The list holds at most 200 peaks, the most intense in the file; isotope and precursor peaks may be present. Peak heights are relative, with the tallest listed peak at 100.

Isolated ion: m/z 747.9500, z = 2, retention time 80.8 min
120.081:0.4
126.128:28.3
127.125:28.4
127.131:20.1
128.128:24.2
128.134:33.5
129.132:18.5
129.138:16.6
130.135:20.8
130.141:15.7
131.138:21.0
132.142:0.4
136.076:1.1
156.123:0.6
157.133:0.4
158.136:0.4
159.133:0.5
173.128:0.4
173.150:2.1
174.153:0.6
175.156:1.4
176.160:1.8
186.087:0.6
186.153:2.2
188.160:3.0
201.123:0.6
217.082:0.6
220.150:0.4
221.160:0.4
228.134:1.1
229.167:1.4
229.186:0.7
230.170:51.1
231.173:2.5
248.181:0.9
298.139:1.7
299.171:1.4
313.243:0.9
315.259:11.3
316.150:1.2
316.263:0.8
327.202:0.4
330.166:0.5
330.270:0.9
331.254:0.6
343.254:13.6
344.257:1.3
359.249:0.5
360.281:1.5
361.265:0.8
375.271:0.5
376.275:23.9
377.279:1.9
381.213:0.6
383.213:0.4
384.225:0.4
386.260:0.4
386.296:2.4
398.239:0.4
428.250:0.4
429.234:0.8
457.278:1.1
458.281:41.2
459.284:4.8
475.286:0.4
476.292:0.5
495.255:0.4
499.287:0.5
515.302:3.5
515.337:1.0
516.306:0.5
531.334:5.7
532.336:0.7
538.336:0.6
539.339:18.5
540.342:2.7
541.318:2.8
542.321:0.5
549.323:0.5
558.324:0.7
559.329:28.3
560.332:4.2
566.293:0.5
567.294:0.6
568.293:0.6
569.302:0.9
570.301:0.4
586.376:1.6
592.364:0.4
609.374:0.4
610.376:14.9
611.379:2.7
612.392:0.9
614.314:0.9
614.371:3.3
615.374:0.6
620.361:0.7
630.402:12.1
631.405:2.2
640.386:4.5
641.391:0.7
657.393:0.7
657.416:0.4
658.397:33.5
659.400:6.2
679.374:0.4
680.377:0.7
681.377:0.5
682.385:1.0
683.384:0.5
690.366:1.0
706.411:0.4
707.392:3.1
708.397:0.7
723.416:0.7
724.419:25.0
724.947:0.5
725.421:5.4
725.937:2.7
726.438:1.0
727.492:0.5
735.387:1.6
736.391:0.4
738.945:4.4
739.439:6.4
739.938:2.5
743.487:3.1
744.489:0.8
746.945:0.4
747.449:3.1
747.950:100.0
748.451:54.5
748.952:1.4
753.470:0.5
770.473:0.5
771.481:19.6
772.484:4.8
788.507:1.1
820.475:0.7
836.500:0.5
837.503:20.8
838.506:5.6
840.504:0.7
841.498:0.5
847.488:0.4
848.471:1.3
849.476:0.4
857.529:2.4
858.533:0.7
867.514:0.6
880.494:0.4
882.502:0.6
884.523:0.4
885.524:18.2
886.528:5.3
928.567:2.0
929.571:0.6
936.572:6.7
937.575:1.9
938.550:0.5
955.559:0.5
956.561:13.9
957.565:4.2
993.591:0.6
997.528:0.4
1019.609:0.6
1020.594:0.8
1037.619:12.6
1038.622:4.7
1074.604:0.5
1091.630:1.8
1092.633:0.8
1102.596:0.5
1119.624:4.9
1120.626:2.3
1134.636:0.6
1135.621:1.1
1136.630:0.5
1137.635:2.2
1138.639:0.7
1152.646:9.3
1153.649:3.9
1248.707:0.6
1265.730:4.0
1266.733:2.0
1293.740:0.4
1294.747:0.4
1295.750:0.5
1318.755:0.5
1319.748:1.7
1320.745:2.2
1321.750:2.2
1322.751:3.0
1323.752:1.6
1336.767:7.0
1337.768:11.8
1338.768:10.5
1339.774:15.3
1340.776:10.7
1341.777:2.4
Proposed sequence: (+229.16)-LDTVINAYK(+229.16)
Match probability: 99%
Chemical formula: C63[13C]8H117N13[15N]2O19 | Calculated mass: 1493.8859 Da | Matched intensity: 85% | Bonds covered: 8 of 8 | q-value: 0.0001 | Observed mass: 1493.885 Da
Labelled peaks: 126.13 tag reporter | 127.13 tag reporter | 127.13 tag reporter | 128.13 tag reporter | 128.13 tag reporter | 129.13 tag reporter | 129.14 tag reporter | 130.14 tag reporter | 130.14 tag reporter | 131.14 tag reporter | 132.14 tag reporter isotope | 136.08 imm(Y) | 173.13 TV-CO internal | 186.09 NA internal | 201.12 TV internal | 217.08 DT internal | 228.13 IN internal | 230.17 intact tag | 231.17 intact tag isotope | 298.14 DTV-H2O internal | 299.17 INA internal | 315.26 a1 | 316.15 DTV internal | 316.26 a1 isotope | 327.20 VIN internal | 343.25 b1 | 344.26 b1 isotope | 359.25 y1-NH3 | 376.28 y1 | 377.28 y1 isotope | 398.24 VINA internal | 428.25 TVIN internal | 429.23 DTVI internal | 458.28 b2 | 459.28 b2 isotope | 531.33 a3 | 532.34 a3 isotope | 539.34 y2 | 540.34 y2 isotope | 541.32 b3-H2O | 542.32 b3-H2O isotope | 559.33 b3 | 560.33 b3 isotope | 592.36 y3-H2O | 610.38 y3 | 611.38 y3 isotope | 630.40 a4 | 631.41 a4 isotope | 640.39 b4-H2O | 641.39 b4-H2O isotope | 658.40 b4 | 659.40 b4 isotope | 706.41 y4-H2O | 707.39 y4-NH3 | 708.40 y4-NH3 isotope | 724.42 y4 | 725.42 y4 isotope | 738.95 p-H2O(2+) | 739.44 p-NH3(2+) | 739.94 p-NH3(2+) isotope | 743.49 a5 | 744.49 a5 isotope | 747.95 p(2+) | 748.45 p(2+) isotope | 748.95 p(2+) 2nd isotope | 753.47 b5-H2O | 771.48 b5 | 772.48 b5 isotope | 820.48 y5-NH3 | 837.50 y5 | 838.51 y5 isotope | 857.53 a6 | 858.53 a6 isotope | 867.51 b6-H2O | 885.52 b6 | 886.53 b6 isotope | 928.57 a7 | 929.57 a7 isotope | 936.57 y6 | 937.58 y6 isotope | 938.55 b7-H2O | 956.56 b7 | 957.57 b7 isotope | 1019.61 y7-H2O | 1020.59 y7-NH3 | 1037.62 y7 | 1038.62 y7 isotope | 1091.63 a8 | 1092.63 a8 isotope | 1102.60 b8-NH3 | 1119.62 b8 | 1120.63 b8 isotope | 1134.64 y8-H2O | 1135.62 y8-NH3 | 1136.63 y8-NH3 isotope | 1152.65 y8 | 1153.65 y8 isotope

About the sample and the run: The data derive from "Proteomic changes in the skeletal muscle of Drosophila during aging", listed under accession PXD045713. The sample was sourced from Drosophila melanogaster. The sample: run type: fraction series; strain: w1118; material: thorax (skeletal muscle), male; mixed conditions: age 1 week and 8 weeks; fraction: 6. Digest: trypsin. The instrument in this experiment was Orbitrap Fusion; ions were fragmented by HCD.